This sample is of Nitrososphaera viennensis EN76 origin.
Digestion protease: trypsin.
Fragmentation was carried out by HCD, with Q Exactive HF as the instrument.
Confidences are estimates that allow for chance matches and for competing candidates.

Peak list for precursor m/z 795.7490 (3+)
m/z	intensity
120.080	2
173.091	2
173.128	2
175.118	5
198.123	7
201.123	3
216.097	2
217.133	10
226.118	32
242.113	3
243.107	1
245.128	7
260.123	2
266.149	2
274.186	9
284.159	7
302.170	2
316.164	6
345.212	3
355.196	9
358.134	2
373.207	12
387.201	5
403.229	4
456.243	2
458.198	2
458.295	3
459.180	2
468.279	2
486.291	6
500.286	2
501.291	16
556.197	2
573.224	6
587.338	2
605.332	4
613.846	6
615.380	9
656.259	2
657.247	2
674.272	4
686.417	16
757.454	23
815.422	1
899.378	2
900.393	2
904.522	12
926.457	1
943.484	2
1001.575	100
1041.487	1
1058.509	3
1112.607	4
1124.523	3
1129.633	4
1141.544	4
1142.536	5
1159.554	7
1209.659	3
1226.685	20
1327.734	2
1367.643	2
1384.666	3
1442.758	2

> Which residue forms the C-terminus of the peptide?
R = arginine.

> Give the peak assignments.
175.118 y1 +R, 274.186 y2 +V, 403.229 y3 +E, 615.380 y5 +IV, 686.417 y6 +A, 757.454 y7 +A, 904.522 y8 +F, 1001.575 y9 +P, 501.291 y9²⁺, 1129.633 y10 +Q, 1226.685 y11 +P, 613.846 y11²⁺, 1327.734 y12 +T, 1442.758 y13 +D, 201.123 b2 +LS, 302.170 b3 +T, 373.207 b4 +A, 486.291 b5 +I, 587.338 b6 +T, 815.422 b8 +NN, 943.484 b9 +Q, 1058.509 b10 +D, 1159.554 b11 +T, 1384.666 b13 +PQ, 1112.607 y10-NH3, 1209.659 y11-NH3, 605.332 y11-NH3²⁺, 284.159 b3-H2O, 355.196 b4-H2O, 468.279 b5-H2O, 926.457 b9-NH3, 1041.487 b10-NH3, 1141.544 b11-H2O, 1142.536 b11-NH3, 1367.643 b13-NH3, 173.128 a2, 345.212 a4, 458.295 a5, 173.091 internal TA, 198.123 internal PQ-CO, 216.097 internal TN, 217.133 internal PF-CO, 226.118 internal PQ, 242.113 internal STA-H2O, 243.107 internal NQ, 245.128 internal PF, 260.123 internal STA, 316.164 internal PFA, 358.134 internal NQD, 387.201 internal PFAA, 458.198 internal TNNQ, 459.180 internal NQDT, 500.286 internal PFAAI, 120.080 Imm-F

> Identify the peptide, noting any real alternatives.
LSTAITNNQDTPQPFAAIVEVR
How sure: 0.99

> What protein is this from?
Uncharacterized protein (NVIE_016740, A0A060HS03), residues 1118 to 1139.

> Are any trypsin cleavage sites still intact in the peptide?
There are none.

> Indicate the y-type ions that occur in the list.
y1, y2, y3, y5, y6, y7, y8, y9, y10, y11, y12 and y13.